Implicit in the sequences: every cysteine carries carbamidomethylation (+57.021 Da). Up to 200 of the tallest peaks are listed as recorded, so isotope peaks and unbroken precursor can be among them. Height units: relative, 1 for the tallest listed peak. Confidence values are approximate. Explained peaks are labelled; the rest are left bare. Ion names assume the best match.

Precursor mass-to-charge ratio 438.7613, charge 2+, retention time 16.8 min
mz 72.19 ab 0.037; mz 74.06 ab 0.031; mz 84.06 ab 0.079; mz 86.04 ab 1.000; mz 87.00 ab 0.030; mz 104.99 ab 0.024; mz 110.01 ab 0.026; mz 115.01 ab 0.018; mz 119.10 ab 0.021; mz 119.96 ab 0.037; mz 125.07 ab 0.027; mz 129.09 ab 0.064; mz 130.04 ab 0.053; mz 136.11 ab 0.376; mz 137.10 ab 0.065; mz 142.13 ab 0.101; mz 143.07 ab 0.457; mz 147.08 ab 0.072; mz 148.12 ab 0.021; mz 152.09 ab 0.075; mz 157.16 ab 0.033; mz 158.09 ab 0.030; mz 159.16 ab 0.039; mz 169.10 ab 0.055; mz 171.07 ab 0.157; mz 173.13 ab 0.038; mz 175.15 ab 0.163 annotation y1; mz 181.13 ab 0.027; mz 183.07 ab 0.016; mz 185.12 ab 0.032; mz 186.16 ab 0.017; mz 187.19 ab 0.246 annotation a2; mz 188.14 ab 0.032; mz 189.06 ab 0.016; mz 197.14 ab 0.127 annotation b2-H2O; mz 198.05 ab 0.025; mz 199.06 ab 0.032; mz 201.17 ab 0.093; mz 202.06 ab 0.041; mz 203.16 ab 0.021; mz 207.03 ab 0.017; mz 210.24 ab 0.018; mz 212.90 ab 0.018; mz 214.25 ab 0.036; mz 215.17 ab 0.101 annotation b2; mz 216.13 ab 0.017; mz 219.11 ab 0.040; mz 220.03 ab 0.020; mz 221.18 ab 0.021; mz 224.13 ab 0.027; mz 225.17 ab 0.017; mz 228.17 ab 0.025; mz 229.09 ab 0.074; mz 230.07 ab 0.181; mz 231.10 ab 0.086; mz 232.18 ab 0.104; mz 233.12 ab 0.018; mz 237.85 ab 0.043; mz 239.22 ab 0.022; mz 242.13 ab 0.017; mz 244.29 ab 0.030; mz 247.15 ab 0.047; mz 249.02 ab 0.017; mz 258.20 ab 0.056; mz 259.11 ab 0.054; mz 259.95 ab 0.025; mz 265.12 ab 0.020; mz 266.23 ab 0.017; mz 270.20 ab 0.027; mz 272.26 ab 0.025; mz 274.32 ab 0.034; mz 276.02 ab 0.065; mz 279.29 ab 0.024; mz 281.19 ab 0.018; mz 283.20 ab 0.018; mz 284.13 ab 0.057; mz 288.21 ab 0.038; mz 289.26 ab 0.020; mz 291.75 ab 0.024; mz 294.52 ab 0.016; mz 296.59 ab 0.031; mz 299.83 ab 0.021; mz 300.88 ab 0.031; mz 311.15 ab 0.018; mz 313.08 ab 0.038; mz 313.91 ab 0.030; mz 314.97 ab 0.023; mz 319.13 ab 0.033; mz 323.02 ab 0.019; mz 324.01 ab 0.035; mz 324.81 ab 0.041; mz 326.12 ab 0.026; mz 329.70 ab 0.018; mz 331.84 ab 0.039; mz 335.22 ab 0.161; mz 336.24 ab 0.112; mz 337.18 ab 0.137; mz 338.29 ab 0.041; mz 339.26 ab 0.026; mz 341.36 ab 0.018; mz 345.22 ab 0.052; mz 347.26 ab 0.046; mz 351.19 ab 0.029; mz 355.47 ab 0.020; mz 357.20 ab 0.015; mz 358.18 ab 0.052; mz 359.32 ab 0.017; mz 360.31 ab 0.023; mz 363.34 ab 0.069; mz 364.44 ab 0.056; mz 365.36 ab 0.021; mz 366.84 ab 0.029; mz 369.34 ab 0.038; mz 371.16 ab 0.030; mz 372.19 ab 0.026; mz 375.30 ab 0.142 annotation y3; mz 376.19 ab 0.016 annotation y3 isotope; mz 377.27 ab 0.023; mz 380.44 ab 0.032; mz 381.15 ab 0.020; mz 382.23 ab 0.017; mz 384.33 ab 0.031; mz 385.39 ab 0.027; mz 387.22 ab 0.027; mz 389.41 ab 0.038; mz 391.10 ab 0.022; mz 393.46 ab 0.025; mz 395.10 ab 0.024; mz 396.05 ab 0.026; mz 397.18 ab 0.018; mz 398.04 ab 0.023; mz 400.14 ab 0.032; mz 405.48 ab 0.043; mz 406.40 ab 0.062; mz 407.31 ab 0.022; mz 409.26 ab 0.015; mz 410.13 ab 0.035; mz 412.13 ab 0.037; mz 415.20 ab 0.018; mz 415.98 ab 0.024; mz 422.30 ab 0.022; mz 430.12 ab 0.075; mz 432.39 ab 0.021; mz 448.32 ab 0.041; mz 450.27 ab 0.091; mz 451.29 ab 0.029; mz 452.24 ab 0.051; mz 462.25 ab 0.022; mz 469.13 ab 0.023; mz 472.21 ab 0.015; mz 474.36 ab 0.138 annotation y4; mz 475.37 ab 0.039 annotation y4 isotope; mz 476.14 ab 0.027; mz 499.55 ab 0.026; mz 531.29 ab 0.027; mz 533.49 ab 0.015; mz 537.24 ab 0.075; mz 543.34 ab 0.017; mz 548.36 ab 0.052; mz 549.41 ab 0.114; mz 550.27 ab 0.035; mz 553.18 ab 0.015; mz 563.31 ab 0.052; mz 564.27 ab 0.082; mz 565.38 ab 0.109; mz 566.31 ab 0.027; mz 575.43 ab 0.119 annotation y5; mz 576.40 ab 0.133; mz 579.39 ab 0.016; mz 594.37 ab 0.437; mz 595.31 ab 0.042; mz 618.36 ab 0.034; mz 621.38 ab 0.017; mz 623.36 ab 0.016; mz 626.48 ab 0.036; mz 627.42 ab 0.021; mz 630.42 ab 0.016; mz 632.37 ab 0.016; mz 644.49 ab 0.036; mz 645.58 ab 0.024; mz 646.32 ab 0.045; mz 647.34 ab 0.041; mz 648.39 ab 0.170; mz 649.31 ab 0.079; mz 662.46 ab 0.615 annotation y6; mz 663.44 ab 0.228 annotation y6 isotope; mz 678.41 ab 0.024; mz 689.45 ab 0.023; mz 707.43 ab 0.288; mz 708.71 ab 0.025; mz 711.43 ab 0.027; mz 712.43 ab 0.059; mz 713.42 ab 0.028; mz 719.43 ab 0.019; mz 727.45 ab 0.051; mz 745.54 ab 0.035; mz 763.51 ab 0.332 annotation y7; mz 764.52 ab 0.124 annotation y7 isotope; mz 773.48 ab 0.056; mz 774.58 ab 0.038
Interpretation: LTSTVVTR, 0.99
Calculated monoisotopic mass: 875.5076 Da | Error: +0.5 ppm | Bond coverage: 6 of 7 | Species: Toxoplasma gondii | Neutral mass: 875.508 Da

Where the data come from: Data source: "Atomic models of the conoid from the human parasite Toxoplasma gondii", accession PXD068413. The sample was obtained from Toxoplasma gondii. The proteins had been digested by trypsin. Instrument for these spectra: Orbitrap Eclipse. Fragments were measured at unit resolution, so match them within 0.5 m/z.